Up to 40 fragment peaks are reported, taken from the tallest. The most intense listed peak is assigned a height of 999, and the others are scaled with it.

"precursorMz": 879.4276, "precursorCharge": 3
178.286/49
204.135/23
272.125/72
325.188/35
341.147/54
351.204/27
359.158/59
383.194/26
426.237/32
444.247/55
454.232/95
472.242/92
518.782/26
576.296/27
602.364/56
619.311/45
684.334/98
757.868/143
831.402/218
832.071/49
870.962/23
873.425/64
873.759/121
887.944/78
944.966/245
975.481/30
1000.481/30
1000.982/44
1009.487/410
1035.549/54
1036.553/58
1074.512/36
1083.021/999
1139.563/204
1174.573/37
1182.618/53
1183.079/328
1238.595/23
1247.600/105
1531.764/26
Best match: AAESLFENLFFSEDRYDLSAVGR
Certainty: 0.99
Modifications: none; Theoretical neutral mass: 2635.2554 Da; Precursor mass error: +2.1 ppm; Share of listed intensity explained: 92%; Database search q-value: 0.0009; Protein: DNA-directed RNA polymerase subunit beta (rpoB, P0A8V4); Observed mass: 2635.261 Da; Termini: one end was not made by the enzyme; Order taken from the database: S12-E13, R15-D17, S19-R23
Ion assignments: 1083.021 y18^2+, 1009.487 y17^2+, 1183.079 y20^2+, 944.966 y16^2+, 831.402 y14^2+, 1139.563 y19^2+, 757.868 y13^2+, 873.759 p-NH3^3+, 1247.600 y21^2+, 684.334 y12^2+, 454.232 b5-H2O, 472.242 b5, 887.944 y15^2+, 272.125 b3, 873.425 p-H2O^3+, 359.158 b4, 1036.553 y9, 602.364 y6, 444.247 a5, 341.147 b4-H2O, 832.071 y21^3+, 619.311 b6, 1000.982 y17-NH3^2+, 1174.573 y20-NH3^2+, 1074.512 b18^2+, 1000.481 y17-H2O^2+, 975.481 b9, 576.296 y10^2+, 518.782 y9^2+, 1238.595 y21-H2O^2+

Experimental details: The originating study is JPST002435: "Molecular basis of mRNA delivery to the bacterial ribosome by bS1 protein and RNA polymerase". Sample from Escherichia coli. The peptides result from digestion with trypsin. Instrument = Orbitrap Fusion Lumos; fragmentation = HCD.